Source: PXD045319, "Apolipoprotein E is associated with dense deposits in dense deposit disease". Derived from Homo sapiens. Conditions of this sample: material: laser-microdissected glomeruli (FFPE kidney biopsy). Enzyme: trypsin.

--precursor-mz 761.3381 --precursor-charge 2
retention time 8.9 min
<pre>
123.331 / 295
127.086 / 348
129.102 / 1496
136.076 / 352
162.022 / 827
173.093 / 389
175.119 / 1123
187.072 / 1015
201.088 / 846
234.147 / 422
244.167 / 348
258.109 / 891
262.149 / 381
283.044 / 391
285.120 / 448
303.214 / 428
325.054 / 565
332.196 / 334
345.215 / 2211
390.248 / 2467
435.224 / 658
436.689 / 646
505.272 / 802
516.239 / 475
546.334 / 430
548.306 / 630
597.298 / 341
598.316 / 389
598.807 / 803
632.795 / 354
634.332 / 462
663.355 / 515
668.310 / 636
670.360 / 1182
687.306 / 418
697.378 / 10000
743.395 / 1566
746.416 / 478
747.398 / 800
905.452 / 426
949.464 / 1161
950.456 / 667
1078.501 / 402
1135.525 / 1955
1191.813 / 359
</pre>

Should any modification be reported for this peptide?
Yes, this peptide carries deamidation on N11.

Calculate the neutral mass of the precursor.
Applying (m/z − 1.00728) × 2 yields 1520.662 Da.

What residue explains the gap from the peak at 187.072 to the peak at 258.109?
Spacing 71.037 -> alanine (A), residue mass 71.037.

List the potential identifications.
ADAEGESDLEN[Deamidated]SRK
Confidence: 0.99

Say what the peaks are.
129.102 (y1-H2O); 187.072 (b2); 258.109 (b3); 303.214 (y2); 390.248 (y3); 505.272 (y4); 632.795 (y11²⁺); 668.310 (y12²⁺); 747.398 (y6); 949.464 (y8); 1078.501 (y9); 1135.525 (y10)

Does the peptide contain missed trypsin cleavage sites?
Missed cleavages: 1; C-terminal to R13.

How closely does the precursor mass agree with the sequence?
Calculated m/z: 761.3368; error: +1.7 ppm.

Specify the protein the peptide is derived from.
Talin-1 (TLN1, Q9Y490), residues 842 to 855.